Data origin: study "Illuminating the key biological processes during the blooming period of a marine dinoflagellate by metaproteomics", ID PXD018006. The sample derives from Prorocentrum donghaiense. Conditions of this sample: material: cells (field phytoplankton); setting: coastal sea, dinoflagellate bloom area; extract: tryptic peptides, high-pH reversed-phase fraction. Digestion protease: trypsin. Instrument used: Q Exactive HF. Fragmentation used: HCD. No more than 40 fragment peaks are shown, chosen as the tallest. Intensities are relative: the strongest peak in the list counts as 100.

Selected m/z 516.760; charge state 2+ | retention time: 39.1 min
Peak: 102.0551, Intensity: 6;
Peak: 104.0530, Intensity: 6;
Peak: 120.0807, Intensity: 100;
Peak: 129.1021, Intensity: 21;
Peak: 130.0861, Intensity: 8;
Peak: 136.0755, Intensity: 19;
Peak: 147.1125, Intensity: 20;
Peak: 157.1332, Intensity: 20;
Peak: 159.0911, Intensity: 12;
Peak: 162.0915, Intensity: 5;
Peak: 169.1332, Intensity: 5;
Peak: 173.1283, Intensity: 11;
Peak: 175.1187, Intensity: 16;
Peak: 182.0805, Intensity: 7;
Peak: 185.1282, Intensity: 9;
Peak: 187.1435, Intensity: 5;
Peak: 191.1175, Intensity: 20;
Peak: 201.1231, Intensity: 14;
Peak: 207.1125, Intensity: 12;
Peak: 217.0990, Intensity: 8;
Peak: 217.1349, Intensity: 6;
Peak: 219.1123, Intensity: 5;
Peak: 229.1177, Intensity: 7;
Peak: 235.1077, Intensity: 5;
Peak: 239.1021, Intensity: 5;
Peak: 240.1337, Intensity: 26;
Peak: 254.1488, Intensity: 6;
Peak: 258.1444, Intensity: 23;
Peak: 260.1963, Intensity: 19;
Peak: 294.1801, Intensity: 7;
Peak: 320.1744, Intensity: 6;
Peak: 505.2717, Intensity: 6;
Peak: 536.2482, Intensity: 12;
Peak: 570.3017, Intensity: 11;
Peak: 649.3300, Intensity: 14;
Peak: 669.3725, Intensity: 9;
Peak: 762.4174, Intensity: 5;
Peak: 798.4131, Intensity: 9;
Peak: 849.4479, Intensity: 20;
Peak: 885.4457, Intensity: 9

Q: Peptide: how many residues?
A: Its length is 8 residues.

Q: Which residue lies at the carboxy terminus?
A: It is arginine (R).

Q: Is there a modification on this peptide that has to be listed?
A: None.

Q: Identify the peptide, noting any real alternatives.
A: {"FSEVTFFR": "confident"}

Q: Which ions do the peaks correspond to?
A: Imm-F (120.08), y1+ (175.12), a2+ (207.11), y4+ (570.30), y6+ (798.41), y7+ (885.45), y5+ (669.37), b2-H2O+ (217.10), Imm-E (102.06), b2+ (235.11)

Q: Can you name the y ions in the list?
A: y1, y4, y5, y6 and y7.